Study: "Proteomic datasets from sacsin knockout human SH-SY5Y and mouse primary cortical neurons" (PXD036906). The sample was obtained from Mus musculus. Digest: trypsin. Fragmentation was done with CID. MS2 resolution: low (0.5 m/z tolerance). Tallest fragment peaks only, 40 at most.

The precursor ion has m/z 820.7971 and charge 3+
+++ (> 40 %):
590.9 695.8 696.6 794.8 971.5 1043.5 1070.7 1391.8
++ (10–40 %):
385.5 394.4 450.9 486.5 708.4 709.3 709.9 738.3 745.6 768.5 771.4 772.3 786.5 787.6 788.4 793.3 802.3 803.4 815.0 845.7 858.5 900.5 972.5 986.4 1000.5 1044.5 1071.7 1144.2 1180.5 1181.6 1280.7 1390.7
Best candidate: (tmt)-QQSTLIAVPLHGQSPLVTGER
Match probability: 99%
Mods: a TMT 6/10/11-plex tag on the N-terminus | Elemental formula: C105[13C]4H183N30[15N]O33 | Theoretical neutral mass: 2459.3699 Da | Intensity explained: 69% | Cleavages seen: 10 of 20 | Source protein: Histone deacetylase 5 (Hdac5, Q9Z2V6) | Protein positions: 446-466 | Stretches of unproven order: Q1-L5, P9-L10, P15-V17, T18-R21
Labelled peaks:
m/z 394.4: y11^3+ or b5^2+
m/z 450.9: b6^2+
m/z 486.5: b2 or b7^2+
m/z 590.9: y11^2+
m/z 695.8: y13^2+
m/z 709.3: b11^2+
m/z 738.3: b12^2+
m/z 745.6: y14^2+
m/z 771.4: y7
m/z 787.6: b5
m/z 788.4: b5 isotope
m/z 802.3: b13^2+
m/z 815.0: prec-18^3+
m/z 845.7: b14^2+
m/z 858.5: y8
m/z 900.5: b6
m/z 971.5: b7
m/z 972.5: b7 isotope
m/z 986.4: y9
m/z 1000.5: b17^2+
m/z 1043.5: y10
m/z 1044.5: y10 isotope
m/z 1070.7: b8
m/z 1071.7: b8 isotope
m/z 1180.5: y11
m/z 1181.6: y11 isotope
m/z 1280.7: b10
m/z 1390.7: y13